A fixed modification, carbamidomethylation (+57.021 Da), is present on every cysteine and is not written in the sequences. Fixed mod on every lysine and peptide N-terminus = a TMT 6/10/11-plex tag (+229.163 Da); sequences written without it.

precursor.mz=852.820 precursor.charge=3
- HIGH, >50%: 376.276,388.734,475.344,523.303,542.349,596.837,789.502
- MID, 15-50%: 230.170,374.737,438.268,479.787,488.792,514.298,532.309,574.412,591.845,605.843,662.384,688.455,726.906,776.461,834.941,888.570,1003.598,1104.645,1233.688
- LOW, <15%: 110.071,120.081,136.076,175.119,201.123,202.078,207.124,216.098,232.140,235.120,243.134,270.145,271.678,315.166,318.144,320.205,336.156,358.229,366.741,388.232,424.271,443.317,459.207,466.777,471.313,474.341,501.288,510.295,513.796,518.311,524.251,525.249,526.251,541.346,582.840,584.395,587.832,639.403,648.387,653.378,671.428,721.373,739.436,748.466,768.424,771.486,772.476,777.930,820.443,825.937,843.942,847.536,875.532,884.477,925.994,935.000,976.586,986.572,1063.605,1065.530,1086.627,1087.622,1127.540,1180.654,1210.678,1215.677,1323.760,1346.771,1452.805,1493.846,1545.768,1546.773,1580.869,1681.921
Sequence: QIAPHVTSFIETDVTNVVK, 0.99
Modified residues: only the fixed ones
Intensity explained: 82%
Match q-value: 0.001
Observed mass: 2555.438 Da
Residues whose order the peaks leave open: none
Identified fragments: 110.071 [immonium H]; 120.081 [immonium F]; 201.123 [internal VT]; 207.124 [internal PH-CO]; 216.098 [internal TN]; 230.170 [cleaved tag]; 235.120 [internal PH]; 243.134 [internal IE]; 315.166 [internal VTN]; 318.144 [internal TSF-H2O]; 336.156 [internal TSF]; 358.229 [b1]; 376.276 [y1]; 388.734 [b5²⁺]; 438.268 [b6²⁺]; 443.317 [a2]; 459.207 [internal IETD]; 471.313 [b2]; 475.344 [y2]; 479.787 [b7-H2O²⁺]; 488.792 [b7²⁺]; 523.303 [b8-H2O²⁺]; 532.309 [b8²⁺]; 542.349 [b3]; 574.412 [y3]; 596.837 [b9-H2O²⁺]; 605.843 [b9²⁺]; 639.403 [b4]; 653.378 [b10-H2O²⁺]; 662.384 [b10²⁺]; 671.428 [y4-NH3]; 688.455 [y4]; 726.906 [b11²⁺]; 748.466 [a5]; 768.424 [b12-H2O²⁺]; 771.486 [y5-H2O]; 772.476 [y5-NH3]; 776.461 [b5]; 789.502 [y5]; 825.937 [b13-H2O²⁺]; 834.941 [b13²⁺]; 847.536 [a6]; 875.532 [b6]; 884.477 [b14²⁺]; 888.570 [y6]; 925.994 [b15-H2O²⁺]; 935.000 [b15²⁺]; 976.586 [b7]; 986.572 [y7-NH3]; 1003.598 [y7]; 1063.605 [b8]; 1086.627 [y8-H2O]; 1087.622 [y8-NH3]; 1104.645 [y8]; 1210.678 [b9]; 1215.677 [y9-H2O]; 1233.688 [y9]; 1323.760 [b10]; 1346.771 [y10]; 1452.805 [b11]; 1493.846 [y11]; 1580.869 [y12]; 1681.921 [y13]

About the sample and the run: The sample was obtained from Chryseobacterium sp. P567. Experimental condition: strain: WX1; material: cells; time: 24 h; medium: doxycycline degradation medium. Protein cleavage by trypsin. Recorded with HCD fragmentation (instrument: Orbitrap Exploris 480).